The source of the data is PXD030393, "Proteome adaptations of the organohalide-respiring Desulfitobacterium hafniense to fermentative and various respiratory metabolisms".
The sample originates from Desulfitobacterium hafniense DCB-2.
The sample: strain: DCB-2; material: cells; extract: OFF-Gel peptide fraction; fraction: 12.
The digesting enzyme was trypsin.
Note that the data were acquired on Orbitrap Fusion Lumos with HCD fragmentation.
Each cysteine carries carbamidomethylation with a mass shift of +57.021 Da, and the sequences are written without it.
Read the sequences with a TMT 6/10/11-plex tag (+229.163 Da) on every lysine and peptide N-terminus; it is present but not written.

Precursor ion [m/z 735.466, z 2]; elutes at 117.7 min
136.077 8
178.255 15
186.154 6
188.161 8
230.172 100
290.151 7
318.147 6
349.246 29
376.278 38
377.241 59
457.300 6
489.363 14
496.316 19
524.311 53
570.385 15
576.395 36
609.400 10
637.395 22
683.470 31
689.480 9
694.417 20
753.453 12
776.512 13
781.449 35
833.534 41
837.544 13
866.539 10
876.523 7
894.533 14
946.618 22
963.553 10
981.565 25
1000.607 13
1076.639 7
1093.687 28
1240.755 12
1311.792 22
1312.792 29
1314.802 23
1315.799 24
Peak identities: 230.17 whole tag | 377.24 b1 | 524.31 b2 | 833.53 y6 | 376.28 y1 | 576.40 y3 | 781.45 b5 | 349.25 a1 | 1093.69 y8 | 981.57 b7 | 637.40 b3 | 946.62 y7 | 694.42 b4 | 496.32 a2 | 894.53 b6 | 489.36 y2 | 776.51 y5 | 753.45 a5 | 866.54 a6 | 609.40 a3 | 963.55 b7-18 | 689.48 y4 | 876.52 b6-18 | 1076.64 b8-18
Sequence: FFLGSISLK, very strong
Formula: C66[13C]8H118N12[15N]2O16; Calculated mass: 1468.9059 Da; Intensity explained: 73%; Cleavages seen: 8 of 8; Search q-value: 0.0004; From protein: UspA domain protein (Dhaf_4616, B8FXL6); Residues: 120-128; Taxon: Desulfitobacterium hafniense; Measured neutral mass: 1468.917 Da